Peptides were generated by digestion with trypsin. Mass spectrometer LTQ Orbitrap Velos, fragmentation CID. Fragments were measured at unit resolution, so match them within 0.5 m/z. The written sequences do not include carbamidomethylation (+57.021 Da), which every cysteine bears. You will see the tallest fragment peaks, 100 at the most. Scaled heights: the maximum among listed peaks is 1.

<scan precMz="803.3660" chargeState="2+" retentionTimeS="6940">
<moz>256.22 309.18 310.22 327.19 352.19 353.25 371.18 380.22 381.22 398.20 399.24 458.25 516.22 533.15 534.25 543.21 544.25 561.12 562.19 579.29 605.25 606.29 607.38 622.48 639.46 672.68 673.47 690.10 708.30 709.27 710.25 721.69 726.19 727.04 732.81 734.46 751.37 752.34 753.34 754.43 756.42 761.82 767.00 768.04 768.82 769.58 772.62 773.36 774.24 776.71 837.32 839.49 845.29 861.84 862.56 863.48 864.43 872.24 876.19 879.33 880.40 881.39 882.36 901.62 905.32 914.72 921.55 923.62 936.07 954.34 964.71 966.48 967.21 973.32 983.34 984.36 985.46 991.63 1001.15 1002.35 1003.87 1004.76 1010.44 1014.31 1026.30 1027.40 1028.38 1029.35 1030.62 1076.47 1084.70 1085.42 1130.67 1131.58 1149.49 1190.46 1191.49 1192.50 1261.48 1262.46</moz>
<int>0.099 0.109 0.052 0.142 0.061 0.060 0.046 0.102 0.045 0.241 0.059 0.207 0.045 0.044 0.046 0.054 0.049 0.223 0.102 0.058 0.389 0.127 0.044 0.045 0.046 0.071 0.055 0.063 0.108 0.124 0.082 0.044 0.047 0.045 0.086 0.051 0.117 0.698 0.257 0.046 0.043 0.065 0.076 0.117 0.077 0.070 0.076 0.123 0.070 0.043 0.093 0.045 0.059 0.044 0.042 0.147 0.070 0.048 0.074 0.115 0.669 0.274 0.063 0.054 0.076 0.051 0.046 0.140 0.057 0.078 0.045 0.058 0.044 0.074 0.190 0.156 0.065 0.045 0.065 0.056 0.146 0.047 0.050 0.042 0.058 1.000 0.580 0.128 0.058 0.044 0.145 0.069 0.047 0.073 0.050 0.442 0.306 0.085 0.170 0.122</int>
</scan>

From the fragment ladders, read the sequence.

With m/z 803.3660 and charge 2+, the precursor has a neutral mass of 1604.717 Da.

y series, read from the C-terminus, starting from water plus a proton (19.018):
y? 256.22: +237.20 = a gap, left open
y? 371.18: +114.96 = D
y? 458.25: +87.07 = S
y? 605.25: +147.00 = F
y? 752.34: +147.09 = F
y? 880.40: +128.06 = K/Q
y? 1027.40: +147.00 = F
y? 1190.46: +163.06 = Y
y? 1261.48: +71.02 = A
Beyond the last y ion, up to the whole peptide (MH+): 344.24 = a gap, left open

b ladder as read from the N-terminus, with a proton (1.007) as the base:
b? 579.29: +578.28 = a gap, left open
b? 726.19: +146.90 = F

Together the steps give [344.24]AYF(K/Q)FFSD[237.20], with each open stretch written as its mass.

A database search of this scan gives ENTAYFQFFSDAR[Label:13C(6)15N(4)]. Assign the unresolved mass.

344.24: ENT, 344.133 by calculation
237.20: AR[Label:13C(6)15N(4)], 237.146 by calculation
The peptide's calculated mass is 1604.713 Da.

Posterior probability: 99%
Explained peaks: 256.22 y(2), 327.19 b(3)-H2O, 371.18 y(3), 398.20 b(4)-H2O, 458.25 y(4), 561.12 b(5)-H2O, 579.29 b(5), 605.25 y(5), 606.29 y(5) M+1, 708.30 b(6)-H2O, 709.27 b(6)-NH3, 726.19 b(6), 752.34 y(6), 753.34 y(6) M+1, 837.32 b(7)-NH3, 880.40 y(7), 881.39 y(7) M+1, 983.34 b(8)-H2O, 1010.44 y(8)-NH3, 1027.40 y(8), 1028.38 y(8) M+1, 1190.46 y(9), 1191.49 y(9) M+1, 1261.48 y(10), 1262.46 y(10) M+1